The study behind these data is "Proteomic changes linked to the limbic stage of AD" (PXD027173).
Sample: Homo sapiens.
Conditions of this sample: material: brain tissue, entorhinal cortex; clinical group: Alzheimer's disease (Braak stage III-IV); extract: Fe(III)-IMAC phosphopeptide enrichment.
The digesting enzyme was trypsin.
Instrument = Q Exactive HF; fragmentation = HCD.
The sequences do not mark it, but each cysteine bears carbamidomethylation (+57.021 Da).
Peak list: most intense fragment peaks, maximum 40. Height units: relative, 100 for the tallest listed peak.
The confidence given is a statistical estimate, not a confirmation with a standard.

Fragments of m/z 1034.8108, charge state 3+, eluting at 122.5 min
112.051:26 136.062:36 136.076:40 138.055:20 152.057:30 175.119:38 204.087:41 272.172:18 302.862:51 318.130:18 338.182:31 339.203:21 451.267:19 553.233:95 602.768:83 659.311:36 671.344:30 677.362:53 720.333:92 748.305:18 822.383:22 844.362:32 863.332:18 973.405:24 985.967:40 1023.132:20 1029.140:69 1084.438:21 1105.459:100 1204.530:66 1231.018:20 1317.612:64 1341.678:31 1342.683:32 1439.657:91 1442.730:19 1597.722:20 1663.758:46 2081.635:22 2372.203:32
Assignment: RQTSCDDIEVLSTGTPLQQES[Phospho]PELYR
Conf.: confident, 99%
PTMs: phosphorylation on S21
Molecular formula: C126H205N36O51PS
Calculated mass: 3101.4013 Da
Precursor mass error: +3.0 ppm
Share of listed intensity explained: 75%
Cleavages seen: 13 of 25
Residues the ladder does not order: R1-D6, I8-E9, S12-T13, G14-T15, P16-Q19, P22-E23
Peak labels: 136.076: immonium Y; 175.119: y1; 338.182: y2; 339.203: int(PLQ); 451.267: y3; 553.233: b9^2+; 602.768: b10^2+; 659.311: b11^2+; 671.344: y11-H3PO4^2+; 677.362: y5; 720.333: y11^2+; 748.305: b6; 844.362: y6; 863.332: b7; 973.405: y7; 1029.140: prec-NH3^3+; 1084.438: y8-NH3; 1105.459: b9; 1204.530: b10; 1317.612: b11; 1341.678: y11-H3PO4; 1342.683: y11-H3PO4 isotope; 1439.657: y11; 1442.730: y12-H3PO4; 1597.722: y13; 1663.758: b15